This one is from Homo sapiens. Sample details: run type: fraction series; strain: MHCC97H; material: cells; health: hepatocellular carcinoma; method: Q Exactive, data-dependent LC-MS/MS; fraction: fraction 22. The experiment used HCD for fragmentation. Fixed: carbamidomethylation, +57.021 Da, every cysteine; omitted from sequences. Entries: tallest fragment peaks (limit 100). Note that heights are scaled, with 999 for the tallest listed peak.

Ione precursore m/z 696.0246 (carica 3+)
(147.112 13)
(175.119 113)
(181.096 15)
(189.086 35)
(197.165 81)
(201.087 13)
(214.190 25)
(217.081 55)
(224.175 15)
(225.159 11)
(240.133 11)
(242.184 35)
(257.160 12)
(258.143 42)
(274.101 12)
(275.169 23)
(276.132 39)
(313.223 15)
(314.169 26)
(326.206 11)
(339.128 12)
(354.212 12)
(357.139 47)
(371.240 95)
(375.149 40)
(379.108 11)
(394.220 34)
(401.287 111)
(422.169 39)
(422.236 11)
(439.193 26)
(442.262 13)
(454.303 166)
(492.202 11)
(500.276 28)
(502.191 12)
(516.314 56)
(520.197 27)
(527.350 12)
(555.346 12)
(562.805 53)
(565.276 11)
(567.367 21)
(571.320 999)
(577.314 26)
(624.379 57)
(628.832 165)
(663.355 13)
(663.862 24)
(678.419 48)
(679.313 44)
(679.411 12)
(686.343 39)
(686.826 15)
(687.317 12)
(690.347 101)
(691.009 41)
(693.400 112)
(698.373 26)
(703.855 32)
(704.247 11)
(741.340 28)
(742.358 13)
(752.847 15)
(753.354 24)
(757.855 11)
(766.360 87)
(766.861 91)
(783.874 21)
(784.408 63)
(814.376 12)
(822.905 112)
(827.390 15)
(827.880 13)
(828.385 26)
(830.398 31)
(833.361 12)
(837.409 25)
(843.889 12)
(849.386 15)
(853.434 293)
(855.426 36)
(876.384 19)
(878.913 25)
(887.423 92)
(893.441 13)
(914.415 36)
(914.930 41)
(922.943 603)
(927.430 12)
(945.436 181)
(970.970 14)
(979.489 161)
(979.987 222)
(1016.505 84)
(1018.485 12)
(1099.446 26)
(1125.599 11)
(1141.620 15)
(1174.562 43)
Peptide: KIAELCDDPKERDDILR, 99%
Elemental formula: C87H148N26O31S | Calculated mass: 2085.0525 Da | Precursor mass error: -0.2 ppm | Intensity explained: 62% | Bond coverage: 12 of 16 | Neutral mass: 2085.052 Da
Assigned peaks: 175.119 y1; 201.087 int. AE; 214.190 a2; 224.175 b2-H2O; 225.159 b2-NH3; 240.133 int. KE-H2O; 242.184 b2; 258.143 int. KE; 313.223 b3; 314.169 int. IAE; 394.220 y6 2+; 401.287 y3; 442.262 b4; 516.314 y4; 527.350 a5; 555.346 b5; 562.805 y9-NH3 2+; 571.320 y9 2+; 628.832 y10 2+; 686.343 y11 2+; 690.347 parent-NH3 3+; 757.855 y12-NH3 2+; 766.360 y12 2+; 766.861 y12 2+ isotope; 814.376 y13-NH3 2+; 822.905 y13 2+; 830.398 b7; 878.913 y14-NH3 2+; 887.423 y14 2+; 914.415 y15-NH3 2+; 922.943 y15 2+; 927.430 b8-H2O; 945.436 b8; 970.970 y16-NH3 2+; 979.489 y16 2+; 979.987 y16 2+ isotope; 1141.620 y9